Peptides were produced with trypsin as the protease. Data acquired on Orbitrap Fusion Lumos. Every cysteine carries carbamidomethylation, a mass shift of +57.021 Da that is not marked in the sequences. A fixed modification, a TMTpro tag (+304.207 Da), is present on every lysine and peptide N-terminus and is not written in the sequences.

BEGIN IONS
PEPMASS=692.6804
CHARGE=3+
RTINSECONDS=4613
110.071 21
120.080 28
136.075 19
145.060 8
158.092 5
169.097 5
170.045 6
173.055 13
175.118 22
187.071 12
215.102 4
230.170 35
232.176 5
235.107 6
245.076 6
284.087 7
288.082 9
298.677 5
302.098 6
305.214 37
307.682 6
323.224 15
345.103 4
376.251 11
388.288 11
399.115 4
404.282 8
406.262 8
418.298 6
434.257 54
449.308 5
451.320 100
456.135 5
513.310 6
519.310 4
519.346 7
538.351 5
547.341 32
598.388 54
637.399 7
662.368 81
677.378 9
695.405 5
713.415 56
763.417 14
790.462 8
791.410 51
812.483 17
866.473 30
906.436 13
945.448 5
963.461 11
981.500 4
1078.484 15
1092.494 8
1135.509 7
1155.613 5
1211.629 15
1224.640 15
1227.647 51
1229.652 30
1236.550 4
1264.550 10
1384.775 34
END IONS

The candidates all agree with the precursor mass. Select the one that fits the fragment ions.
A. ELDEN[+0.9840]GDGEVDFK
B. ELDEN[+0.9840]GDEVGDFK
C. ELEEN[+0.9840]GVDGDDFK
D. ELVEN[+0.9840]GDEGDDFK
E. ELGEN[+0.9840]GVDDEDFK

A fits best.

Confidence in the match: confident, 99%
Peaks accounted for:
120.080 F immonium
145.060 int. N[+0.9840]G-CO
173.055 int. N[+0.9840]G
187.071 int. GE
215.102 int. VD
245.076 int. DE
284.087 int. EN[+0.9840]G-H2O
288.082 int. N[+0.9840]GD
302.098 int. EN[+0.9840]G
305.214 whole tag
345.103 int. N[+0.9840]GDG
406.262 a1
434.257 b1
451.320 y1
519.346 a2
547.341 b2
598.388 y2
662.368 b3
695.405 y3-H2O
713.415 y3
763.417 a4
791.410 b4
812.483 y4
906.436 b5
945.448 b6-H2O
963.461 b6
1078.484 b7
1135.509 b8
1236.550 a9
1264.550 b9